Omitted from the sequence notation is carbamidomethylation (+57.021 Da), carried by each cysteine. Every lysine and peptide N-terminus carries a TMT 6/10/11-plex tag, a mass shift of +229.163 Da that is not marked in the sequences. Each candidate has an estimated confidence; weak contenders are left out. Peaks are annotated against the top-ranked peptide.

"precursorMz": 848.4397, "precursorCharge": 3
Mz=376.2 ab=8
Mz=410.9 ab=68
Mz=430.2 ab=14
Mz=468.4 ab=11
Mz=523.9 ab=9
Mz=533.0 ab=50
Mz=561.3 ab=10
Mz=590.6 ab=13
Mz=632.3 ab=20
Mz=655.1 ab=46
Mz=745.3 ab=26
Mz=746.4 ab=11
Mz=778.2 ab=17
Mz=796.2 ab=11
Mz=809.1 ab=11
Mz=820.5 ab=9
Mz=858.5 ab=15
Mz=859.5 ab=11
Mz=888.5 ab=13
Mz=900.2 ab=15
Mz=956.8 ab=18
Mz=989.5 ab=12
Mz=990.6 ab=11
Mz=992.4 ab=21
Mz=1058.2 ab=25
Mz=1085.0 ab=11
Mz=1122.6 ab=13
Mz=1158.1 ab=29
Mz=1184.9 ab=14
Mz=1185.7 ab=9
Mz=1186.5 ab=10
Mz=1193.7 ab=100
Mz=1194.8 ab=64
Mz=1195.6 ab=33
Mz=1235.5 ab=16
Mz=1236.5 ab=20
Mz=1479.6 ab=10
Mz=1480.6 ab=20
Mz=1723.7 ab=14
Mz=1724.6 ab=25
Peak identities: [(376.2, "y1"), (820.5, "y3"), (410.9, "y3²⁺"), (468.4, "y4²⁺"), (533.0, "y5²⁺"), (590.6, "y6²⁺"), (655.1, "y7²⁺"), (778.2, "y9²⁺"), (900.2, "y11²⁺"), (956.8, "y12²⁺"), (992.4, "y13²⁺"), (430.2, "b2"), (561.3, "b3"), (632.3, "b4"), (745.3, "b5"), (858.5, "b6"), (989.5, "b7"), (1235.5, "b9"), (1479.6, "b11"), (1723.7, "b13"), (1085.0, "b15²⁺"), (746.4, "b5 isotope")]
Candidate peptides:
1) AEMALLMMDEDEDSKK, probability 99%
Modified residues: only the fixed ones
Theoretical neutral mass: 2542.2937 Da
Error: +1.4 ppm
Bonds covered: 12 of 15
From protein: ESF1 homolog (ESF1, Q9H501)
Observed mass: 2542.297 Da

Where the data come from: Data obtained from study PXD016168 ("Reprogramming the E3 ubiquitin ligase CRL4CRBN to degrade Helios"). The sample was obtained from Homo sapiens. Cleavage enzyme: trypsin. Tandem mass spectra were obtained on Orbitrap Fusion Lumos by means of CID fragmentation. Expect fragment mass errors of up to 0.5 m/z.